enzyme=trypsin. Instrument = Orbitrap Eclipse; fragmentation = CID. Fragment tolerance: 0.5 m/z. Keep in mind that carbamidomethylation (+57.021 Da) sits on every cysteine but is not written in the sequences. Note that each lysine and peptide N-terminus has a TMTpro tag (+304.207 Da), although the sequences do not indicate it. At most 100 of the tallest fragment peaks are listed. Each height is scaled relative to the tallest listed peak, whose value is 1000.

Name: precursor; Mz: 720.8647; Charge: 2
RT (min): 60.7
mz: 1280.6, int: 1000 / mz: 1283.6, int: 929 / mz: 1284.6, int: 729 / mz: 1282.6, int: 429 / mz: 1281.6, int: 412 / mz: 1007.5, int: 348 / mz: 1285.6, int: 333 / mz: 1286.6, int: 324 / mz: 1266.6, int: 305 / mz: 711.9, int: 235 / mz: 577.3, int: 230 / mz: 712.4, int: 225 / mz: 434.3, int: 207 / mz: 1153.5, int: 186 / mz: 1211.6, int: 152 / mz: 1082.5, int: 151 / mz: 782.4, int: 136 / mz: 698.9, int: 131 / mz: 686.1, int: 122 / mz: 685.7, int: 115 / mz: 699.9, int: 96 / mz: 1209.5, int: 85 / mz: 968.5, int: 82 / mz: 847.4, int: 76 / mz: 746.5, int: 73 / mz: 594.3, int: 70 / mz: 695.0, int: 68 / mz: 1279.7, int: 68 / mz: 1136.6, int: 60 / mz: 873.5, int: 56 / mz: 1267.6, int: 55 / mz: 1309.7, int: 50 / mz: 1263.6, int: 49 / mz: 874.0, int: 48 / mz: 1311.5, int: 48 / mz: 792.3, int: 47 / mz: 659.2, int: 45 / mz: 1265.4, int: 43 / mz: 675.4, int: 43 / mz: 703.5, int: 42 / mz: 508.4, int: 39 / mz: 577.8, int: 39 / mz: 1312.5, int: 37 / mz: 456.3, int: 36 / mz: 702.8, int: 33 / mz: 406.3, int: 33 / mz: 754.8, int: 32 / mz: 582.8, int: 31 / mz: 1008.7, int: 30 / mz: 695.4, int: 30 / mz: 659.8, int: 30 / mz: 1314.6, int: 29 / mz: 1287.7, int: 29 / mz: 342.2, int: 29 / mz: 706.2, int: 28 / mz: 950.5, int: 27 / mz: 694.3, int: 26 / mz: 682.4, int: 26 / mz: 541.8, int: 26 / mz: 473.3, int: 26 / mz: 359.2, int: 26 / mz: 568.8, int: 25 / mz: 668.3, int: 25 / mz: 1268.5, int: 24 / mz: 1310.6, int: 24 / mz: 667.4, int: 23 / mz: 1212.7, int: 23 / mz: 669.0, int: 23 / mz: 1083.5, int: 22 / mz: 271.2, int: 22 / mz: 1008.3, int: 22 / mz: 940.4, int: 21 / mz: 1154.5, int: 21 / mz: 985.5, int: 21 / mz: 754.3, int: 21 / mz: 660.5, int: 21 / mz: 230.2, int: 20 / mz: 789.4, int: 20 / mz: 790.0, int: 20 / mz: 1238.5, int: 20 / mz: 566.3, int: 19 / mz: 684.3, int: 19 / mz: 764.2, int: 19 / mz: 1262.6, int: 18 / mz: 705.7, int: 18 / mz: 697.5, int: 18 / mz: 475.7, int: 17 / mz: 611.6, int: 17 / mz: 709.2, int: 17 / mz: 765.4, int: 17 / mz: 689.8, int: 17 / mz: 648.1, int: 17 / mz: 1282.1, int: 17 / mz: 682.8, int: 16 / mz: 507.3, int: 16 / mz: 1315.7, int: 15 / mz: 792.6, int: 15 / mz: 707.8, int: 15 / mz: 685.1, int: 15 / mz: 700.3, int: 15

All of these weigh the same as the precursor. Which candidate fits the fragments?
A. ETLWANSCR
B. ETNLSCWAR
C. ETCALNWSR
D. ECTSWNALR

Answer: D
Looking at matched b and y ions, we get 4 for A, 4 for B, 6 for C and 14 for D.

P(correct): 0.99
Peak labels: 359.2: y3 +ALR, 473.3: y4 +N, 746.5: y6 +SW, 847.4: y7 +T, 1007.5: y8 +C, 434.3: b1 +E, 594.3: b2 +C, 695.4: b3 +T, 782.4: b4 +S, 968.5: b5 +W, 1082.5: b6 +N, 1153.5: b7 +A, 1266.6: b8 +L, 271.2: y2-NH3, 342.2: y3-NH3, 456.3: y4-NH3, 577.3: b2-NH3, 950.5: b5-H2O, 1136.6: b7-NH3, 406.3: a1, 566.3: a2, 667.4: a3, 711.9: precursor-H2O^2, 1008.3: y8 M+1, 1083.5: b6 M+1, 1154.5: b7 M+1, 1267.6: b8 M+1